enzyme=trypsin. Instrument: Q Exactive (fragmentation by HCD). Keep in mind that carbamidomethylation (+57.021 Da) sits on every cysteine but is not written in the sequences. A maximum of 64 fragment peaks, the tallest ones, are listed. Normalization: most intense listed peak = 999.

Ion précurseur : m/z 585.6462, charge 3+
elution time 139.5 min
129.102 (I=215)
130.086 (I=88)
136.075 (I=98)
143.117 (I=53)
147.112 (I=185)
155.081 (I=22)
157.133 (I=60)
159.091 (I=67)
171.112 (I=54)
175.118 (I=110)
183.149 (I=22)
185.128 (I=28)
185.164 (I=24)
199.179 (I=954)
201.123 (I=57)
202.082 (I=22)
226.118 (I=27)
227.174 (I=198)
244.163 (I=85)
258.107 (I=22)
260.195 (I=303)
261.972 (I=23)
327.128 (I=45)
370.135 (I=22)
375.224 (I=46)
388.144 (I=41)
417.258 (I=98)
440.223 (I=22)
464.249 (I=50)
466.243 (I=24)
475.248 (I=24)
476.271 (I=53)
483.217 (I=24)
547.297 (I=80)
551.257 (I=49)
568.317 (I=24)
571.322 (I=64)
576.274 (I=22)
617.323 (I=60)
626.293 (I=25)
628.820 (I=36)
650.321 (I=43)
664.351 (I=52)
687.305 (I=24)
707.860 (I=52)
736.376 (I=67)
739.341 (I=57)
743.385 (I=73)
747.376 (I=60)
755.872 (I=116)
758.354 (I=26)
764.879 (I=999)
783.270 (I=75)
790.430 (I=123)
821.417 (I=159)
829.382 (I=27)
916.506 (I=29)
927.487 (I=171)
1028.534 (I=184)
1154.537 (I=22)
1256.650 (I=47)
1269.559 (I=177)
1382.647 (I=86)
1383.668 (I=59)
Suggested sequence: LIGGSADLTHSNLTDIK (prob. 0.99)
PTMs: none
Error: -2.4 ppm
Bond coverage: 14 of 16
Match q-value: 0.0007
Observed mass: 1753.917 Da
Specificity: one end was not made by the enzyme
Residues whose order the peaks leave open: S11-L13
Peak identities: y1 147.112, y2 260.195, y3 375.224, y4 476.271, y7 790.430, y8 927.487, y8^2+ 464.249, y9 1028.534, y10^2+ 571.322, y11 1256.650, y11^2+ 628.820, y12^2+ 664.351, y13^2+ 707.860, y14^2+ 736.376, y15^2+ 764.879, y16^2+ 821.417, b2 227.174, y1-H2O 129.102, y1-NH3 130.086, y15-H2O^2+ 755.872, a2 199.179, int. IG-CO 143.117, int. IG 171.112, int. SN 202.082